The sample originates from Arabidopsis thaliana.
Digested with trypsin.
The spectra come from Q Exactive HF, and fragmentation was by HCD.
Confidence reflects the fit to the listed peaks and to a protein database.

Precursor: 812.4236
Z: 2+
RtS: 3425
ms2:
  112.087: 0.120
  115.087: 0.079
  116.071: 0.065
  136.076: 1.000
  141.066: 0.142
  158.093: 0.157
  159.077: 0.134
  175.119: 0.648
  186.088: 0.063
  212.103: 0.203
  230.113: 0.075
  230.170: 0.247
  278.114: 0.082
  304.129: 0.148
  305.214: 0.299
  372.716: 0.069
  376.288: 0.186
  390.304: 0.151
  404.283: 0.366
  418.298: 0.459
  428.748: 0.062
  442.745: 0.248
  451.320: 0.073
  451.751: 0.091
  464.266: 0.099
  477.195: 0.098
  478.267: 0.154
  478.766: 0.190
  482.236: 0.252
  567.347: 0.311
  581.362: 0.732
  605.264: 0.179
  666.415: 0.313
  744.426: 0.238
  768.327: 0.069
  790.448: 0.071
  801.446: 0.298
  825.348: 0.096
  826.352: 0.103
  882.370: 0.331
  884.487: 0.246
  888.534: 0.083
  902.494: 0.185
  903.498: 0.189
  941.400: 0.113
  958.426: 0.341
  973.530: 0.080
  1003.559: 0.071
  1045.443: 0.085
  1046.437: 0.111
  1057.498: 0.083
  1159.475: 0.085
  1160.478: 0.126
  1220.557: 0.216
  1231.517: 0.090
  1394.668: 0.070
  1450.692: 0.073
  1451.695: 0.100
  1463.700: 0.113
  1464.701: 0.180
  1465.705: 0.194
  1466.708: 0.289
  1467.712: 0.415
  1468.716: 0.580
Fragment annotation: y1+ (175.119), y4+ (482.236), y8+ (958.426), y9+ (1057.498), y10+ (1220.557), b1+ (404.283), b2+ (567.347), b3+ (666.415), y1-NH3+ (158.093), y8-NH3+ (941.400), a1+ (376.288), int. PSYE (477.195), imm. R-NH3 (112.087), imm. Y (136.076), cleaved tag (305.214)
Putative IDs:
1) [+304.2071]-VYVPSYESYGR | 99%
Modified residues: a TMTpro tag on the N-terminus | Chemical formula: C69[13C]7H111N15[15N]2O22 | Error: +3.8 ppm | Explained intensity: 35% | Bonds covered: 5 of 10 | Residues whose order the peaks leave open: P4-E7, S8-G10
Probable second peptide in the scan: [+304.2071]-IYYGTAASAANYGGYGGNSDR (3+), giving b2+ (581.362), y6+ (605.264), b3+ (744.426), y7+ (768.327), b4+ (801.446), y8+ (825.348), y9+ (882.370), b5+ (902.494), b6+ (973.530), y11+ (1159.475)